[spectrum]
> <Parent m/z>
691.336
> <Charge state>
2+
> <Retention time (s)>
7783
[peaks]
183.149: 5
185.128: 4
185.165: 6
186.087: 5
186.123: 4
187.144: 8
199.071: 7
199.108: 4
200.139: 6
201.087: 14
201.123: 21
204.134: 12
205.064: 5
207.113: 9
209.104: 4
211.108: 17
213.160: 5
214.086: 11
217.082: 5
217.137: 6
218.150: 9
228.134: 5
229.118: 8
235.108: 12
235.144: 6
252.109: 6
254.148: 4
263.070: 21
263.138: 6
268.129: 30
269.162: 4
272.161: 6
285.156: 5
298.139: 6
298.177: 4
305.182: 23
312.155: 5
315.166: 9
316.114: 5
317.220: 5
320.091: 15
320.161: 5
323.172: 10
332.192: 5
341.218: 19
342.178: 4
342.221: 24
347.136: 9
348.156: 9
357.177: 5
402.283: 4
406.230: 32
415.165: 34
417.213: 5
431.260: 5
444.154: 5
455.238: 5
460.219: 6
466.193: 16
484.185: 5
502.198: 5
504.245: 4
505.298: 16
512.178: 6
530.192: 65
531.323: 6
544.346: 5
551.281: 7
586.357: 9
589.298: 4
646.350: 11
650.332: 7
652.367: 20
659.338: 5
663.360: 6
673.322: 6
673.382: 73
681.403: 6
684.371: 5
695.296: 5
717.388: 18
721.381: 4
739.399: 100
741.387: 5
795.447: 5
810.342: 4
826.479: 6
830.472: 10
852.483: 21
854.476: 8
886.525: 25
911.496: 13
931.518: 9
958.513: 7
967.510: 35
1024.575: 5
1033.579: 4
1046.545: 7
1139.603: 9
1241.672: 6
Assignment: IN(-nh3)GM(ox)DISFVTSAK (confidence 0.70) / another sequence or form (confidence 0.30)
Observed mass: 1380.657 Da
Fragment assignments: y2-18 200.139; y2-17 201.123; b2 211.108; y2 218.150; b3 268.129; y3 305.182; GM(ox)D internal 320.091; y4 406.230; b4 415.165; b5-64 466.193; a5 502.198; y5 505.298; b5-18 512.178; b5 530.192; y6 652.367; precursor-64^2+ 659.338; y7-18 721.381; y7 739.399; y8 852.483; y9 967.510

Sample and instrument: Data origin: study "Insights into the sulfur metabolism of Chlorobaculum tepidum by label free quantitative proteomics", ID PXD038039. Species sampled: Chlorobaculum tepidum TLS. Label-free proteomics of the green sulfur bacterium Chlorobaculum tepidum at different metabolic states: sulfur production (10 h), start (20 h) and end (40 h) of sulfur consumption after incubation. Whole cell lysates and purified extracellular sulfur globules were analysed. Sample conditions: material: whole cell lysate; time: 20 hours post incubation. Protease used: trypsin. Fragmented by HCD.